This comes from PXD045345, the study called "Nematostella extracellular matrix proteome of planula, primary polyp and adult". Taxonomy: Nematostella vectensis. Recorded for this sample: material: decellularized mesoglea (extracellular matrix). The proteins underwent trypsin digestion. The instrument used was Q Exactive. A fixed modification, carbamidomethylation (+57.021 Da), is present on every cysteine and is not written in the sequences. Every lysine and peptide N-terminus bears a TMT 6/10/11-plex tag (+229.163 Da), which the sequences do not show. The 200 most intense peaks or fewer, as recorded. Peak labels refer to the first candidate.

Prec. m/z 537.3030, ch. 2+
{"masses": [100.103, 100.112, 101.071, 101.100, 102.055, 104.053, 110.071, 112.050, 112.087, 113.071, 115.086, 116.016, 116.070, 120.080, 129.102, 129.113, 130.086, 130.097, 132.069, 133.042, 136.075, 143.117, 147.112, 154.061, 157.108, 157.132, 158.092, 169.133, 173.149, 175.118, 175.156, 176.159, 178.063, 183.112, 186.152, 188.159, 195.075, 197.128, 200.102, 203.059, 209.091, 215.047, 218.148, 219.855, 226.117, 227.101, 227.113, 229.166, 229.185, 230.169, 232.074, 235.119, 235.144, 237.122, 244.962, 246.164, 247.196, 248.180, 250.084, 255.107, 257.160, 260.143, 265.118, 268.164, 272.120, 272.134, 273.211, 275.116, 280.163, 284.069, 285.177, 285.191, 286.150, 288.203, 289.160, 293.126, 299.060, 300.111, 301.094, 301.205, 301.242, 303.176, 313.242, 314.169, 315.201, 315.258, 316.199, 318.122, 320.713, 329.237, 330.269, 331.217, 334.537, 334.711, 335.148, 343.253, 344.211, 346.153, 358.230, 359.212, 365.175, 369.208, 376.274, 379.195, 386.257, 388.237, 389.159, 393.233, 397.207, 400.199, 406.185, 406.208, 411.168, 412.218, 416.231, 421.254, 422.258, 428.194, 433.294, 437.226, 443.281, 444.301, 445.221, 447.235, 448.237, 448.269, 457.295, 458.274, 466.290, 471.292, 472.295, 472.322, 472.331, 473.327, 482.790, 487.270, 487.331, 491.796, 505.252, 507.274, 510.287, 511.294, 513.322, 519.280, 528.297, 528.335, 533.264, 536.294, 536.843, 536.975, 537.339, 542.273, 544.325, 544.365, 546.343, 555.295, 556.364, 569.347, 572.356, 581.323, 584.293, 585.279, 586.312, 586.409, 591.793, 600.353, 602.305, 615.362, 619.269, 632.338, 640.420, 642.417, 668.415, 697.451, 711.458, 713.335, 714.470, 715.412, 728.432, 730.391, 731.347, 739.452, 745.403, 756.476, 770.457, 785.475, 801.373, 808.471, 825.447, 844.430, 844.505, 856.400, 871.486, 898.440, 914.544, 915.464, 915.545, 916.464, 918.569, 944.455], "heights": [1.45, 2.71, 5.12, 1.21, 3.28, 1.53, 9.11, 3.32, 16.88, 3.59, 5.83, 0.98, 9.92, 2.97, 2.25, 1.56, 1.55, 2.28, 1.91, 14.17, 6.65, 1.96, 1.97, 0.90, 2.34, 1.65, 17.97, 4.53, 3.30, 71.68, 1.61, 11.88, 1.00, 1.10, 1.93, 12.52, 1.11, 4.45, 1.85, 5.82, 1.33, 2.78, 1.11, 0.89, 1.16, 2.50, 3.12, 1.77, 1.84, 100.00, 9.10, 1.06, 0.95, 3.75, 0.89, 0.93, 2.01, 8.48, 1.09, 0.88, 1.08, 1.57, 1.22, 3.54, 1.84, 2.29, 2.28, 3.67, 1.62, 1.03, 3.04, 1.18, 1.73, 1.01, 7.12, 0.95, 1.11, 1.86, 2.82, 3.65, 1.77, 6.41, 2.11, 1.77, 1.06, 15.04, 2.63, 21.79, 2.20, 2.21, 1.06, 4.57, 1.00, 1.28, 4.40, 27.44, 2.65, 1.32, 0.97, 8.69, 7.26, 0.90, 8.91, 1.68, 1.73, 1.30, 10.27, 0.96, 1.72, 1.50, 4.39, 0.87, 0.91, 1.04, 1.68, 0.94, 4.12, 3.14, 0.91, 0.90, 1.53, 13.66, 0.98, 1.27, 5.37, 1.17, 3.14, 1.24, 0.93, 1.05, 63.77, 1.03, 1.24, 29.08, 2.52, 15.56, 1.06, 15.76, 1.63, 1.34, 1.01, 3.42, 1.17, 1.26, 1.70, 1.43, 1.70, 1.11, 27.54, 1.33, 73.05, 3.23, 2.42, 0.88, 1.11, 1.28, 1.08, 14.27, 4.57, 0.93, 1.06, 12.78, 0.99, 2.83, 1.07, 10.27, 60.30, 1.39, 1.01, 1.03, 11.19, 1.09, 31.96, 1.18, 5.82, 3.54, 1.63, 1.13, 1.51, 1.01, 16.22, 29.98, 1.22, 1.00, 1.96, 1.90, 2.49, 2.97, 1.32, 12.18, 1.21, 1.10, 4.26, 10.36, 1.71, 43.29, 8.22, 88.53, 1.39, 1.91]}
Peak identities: y1 +R at 175.12, y2 +C at 335.15, y3 +A at 406.19, y4 +V at 505.25, y5 +P at 602.31, y6 +E at 731.35, b1 +L at 343.25, b2 +E at 472.30, b3 +P at 569.35, b4 +V at 668.42, b5 +A at 739.45, y1-H2O at 157.11, y1-NH3 at 158.09, y2-NH3 at 318.12, y3-NH3 at 389.16, y5-NH3 at 585.28, y6-H2O at 713.34, a1 at 315.26, a2 at 444.30, a4 at 640.42, a5 at 711.46, precursor-H2O++ at 528.30, int. PVA at 268.16, int. EPVA at 397.21, int. PVAC at 428.19, imm. E at 102.06, imm. R-NH3 at 112.09, imm. R at 129.11, imm. C(cam) at 133.04, intact tag at 230.17
Interpretation: LEPVACR
Match confidence: 99%
Modifications: only the fixed ones
Calculated mass: 1072.5902 Da
Precursor mass error: +1.2 ppm
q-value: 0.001
From protein: Conserved oligomeric Golgi complex subunit 5 helical domain-containing protein (NEMVEDRAFT_v1g98402, A7RYX8)
Protein positions: 488-494
Order taken from the database: none